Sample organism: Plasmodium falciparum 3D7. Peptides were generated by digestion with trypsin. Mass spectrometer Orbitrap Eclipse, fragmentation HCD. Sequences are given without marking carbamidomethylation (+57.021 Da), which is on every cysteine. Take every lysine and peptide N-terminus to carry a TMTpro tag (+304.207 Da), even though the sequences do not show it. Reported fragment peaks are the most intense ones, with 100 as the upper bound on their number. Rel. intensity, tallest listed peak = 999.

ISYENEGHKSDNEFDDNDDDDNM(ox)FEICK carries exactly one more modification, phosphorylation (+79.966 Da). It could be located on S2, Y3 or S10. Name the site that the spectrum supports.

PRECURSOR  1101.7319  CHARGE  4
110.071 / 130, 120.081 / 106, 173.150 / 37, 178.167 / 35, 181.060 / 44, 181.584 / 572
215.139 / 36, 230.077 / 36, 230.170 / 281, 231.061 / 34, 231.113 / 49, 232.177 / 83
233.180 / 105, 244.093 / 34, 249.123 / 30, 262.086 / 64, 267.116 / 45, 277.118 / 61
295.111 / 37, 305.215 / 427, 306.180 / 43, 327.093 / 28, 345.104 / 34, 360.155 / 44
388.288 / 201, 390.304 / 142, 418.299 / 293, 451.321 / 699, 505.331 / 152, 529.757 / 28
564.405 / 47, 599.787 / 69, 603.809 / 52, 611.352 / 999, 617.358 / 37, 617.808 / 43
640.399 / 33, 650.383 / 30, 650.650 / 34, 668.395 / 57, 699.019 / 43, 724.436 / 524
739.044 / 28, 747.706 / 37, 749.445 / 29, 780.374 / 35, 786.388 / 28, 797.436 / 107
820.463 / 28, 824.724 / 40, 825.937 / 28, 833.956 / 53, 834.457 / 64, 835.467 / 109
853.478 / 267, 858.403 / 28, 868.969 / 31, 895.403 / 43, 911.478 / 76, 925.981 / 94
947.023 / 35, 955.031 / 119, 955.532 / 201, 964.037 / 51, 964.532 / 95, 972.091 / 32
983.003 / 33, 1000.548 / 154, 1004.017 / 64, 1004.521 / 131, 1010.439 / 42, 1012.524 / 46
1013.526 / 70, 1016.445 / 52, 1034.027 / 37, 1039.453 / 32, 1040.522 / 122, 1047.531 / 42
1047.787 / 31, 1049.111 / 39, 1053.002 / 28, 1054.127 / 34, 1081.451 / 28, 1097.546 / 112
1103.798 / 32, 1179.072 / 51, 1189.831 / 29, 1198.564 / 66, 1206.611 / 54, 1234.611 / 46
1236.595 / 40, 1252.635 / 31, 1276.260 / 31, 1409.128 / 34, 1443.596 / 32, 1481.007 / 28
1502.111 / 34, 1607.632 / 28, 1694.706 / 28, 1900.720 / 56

Localization to S10 is in line with b4 at 797.436, b6 at 1040.522 and b7 at 1097.546; localization to Y3 is not. Putting the modification on S10 matches b2 at 505.331, b6 at 1040.522 and b7 at 1097.546; putting it on S2 does not. The site is S10, that is, ISYENEGHKS(ph)DNEFDDNDDDDNM(ox)FEICK.

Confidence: confident
Ions assigned: y2 = 611.352; y1 = 451.321; y3 = 724.436; whole tag = 305.215; b1 = 418.299; y4 = 853.478; y5 = 1000.548; b2 = 505.331; a1 = 390.304; H immonium = 110.071; b6 = 1040.522; b7 = 1097.546; y4-H2O = 835.467; b4 = 797.436; F immonium = 120.081; b11-H3PO4²⁺ = 925.981; b5 = 911.478; b9²⁺ 13C = 834.457; internal NM(ox) = 262.086; internal EF = 277.118; b3 = 668.395; a8 = 1206.611; b9²⁺ = 833.956; b8 = 1234.611; a6 = 1012.524; internal M(ox)F-CO = 267.116; b8²⁺ = 617.808; y2²⁺ = 306.180; b13-H3PO4²⁺ = 1047.531; internal M(ox)F = 295.111; internal DN = 230.077; b14³⁺ = 780.374; internal DDN = 345.104; internal DD = 231.061; internal EN = 244.093; a3 = 640.399; b12-H3PO4²⁺ = 983.003; b3-H2O = 650.383; internal EF-CO = 249.123